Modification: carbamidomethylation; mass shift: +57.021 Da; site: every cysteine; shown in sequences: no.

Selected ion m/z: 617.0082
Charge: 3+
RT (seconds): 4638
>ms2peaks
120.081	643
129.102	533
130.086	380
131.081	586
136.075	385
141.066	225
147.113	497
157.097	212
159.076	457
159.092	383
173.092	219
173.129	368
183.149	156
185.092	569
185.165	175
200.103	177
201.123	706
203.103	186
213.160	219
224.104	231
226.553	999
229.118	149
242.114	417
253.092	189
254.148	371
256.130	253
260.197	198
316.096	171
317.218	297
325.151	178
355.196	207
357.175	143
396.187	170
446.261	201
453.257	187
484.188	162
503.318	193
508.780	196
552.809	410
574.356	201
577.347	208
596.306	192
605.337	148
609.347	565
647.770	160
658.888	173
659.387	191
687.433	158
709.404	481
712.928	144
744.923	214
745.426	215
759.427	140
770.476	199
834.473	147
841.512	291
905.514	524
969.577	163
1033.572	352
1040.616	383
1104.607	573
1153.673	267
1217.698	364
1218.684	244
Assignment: GTTTATVLAQAM(ox)IKEGLK
Match confidence: high
PTMs: oxidation on M12 | Chemical formula: C79H141N21O27S | Monoisotopic mass: 1848.0026 Da | Bond coverage: 15 of 17 | Source protein: Chaperonin GroEL (groL, A0ABX5QTC8) | Location: 87-104 | Taxon: Fervidobacterium changbaicum | Observed mass: 1848.003 Da | Order taken from the database: G1-T2
Peak identities: TV internal = 201.123 | a2+ = 131.081 | y10+ = 1104.607 | TT-H2O internal = 185.092 | y11++ = 609.347 | y1-H2O+ = 129.102 | y8+ = 905.514 | y1+ = 147.113 | y13++ = 709.404 | b2+ = 159.076 | b3-H2O+ = 242.114 | y10++ = 552.809 | y10-CH4SO+ = 1040.616 | y1-NH3+ = 130.086 | TV-CO internal = 173.129 | y11+ = 1217.698 | y9+ = 1033.572 | y3+ = 317.218 | y8-CH4SO+ = 841.512 | b2-H2O+ = 141.066 | TA internal = 173.092 | VL internal = 213.160 | y14++ isotope = 745.426 | y14++ = 744.923 | y11-CH4SO++ = 577.347 | y4+ = 446.261 | y5+ = 574.356 | y7-CH4SO+ = 770.476 | y2+ = 260.197 | y9-NH3++ = 508.780 | y12++ isotope = 659.387 | y8++ = 453.257 | TT internal = 203.103 | AQ internal = 200.103 | VL-CO internal = 185.165 | y12++ = 658.888 | y9-CH4SO+ = 969.577 | y6+ = 687.433 | y7+ = 834.473 | y14-CH4SO++ = 712.928

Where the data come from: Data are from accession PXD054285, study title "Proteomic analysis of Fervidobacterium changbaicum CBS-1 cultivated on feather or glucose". Sample source (organism): Fervidobacterium changbaicum. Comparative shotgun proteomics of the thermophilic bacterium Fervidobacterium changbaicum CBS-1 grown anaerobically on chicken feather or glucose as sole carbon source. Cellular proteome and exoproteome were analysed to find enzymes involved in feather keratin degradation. Recorded for this sample: strain: CBS-1; genome: CP026721. Proteins were subjected to digestion with trypsin. The experiment used Orbitrap Exploris 480 as its mass spectrometer.